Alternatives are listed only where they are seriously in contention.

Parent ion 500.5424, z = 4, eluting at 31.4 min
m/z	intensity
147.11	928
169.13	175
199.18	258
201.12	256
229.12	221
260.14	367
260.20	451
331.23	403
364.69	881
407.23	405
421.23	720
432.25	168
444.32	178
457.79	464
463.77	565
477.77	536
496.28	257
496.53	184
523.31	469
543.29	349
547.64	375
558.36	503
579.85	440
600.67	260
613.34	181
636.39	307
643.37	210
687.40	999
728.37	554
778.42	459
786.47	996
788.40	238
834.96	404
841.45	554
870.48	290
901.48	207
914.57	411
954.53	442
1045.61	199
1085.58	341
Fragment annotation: y1 at 147.11, y2 at 260.20, y3 at 331.23, y4 at 444.32, y5 at 558.36, y6 at 687.40, y7 at 786.47, y8 at 914.57, y8++ at 457.79, y9 at 1045.61, y9++ at 523.31, y10++ at 579.85, y11++ at 636.39, y15+++ at 600.67, y16+++ at 643.37, b5 at 613.34, b6 at 728.37, b6++ at 364.69, b7 at 841.45, b7++ at 421.23, b8 at 954.53, b8++ at 477.77, b9 at 1085.58, b9++ at 543.29, b13++ at 778.42, b14++ at 834.96, b15++ at 870.48, precursor-NH3++++ at 496.28, int(DL-CO) at 201.12, int(DL) at 229.12, int(MK) at 260.14, precursor-NH3++++ isotope at 496.53
Rank 1: AKRQEDLIMKVENLALK (99%)
Mods: none
Formula: C87H155N25O26S
Calculated mass: 1998.1296 Da
Share of listed intensity explained: 86%
Bond coverage: 14 of 16
Protein match: Transcription initiation factor TFIID subunit 7 (TAF7, Q15545)
Location: 299-315
Species: Homo sapiens

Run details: This sample is of Homo sapiens origin. Sample conditions: strain: HEK293T; material: cells. Digestion enzyme: trypsin. Fragmentation used: HCD.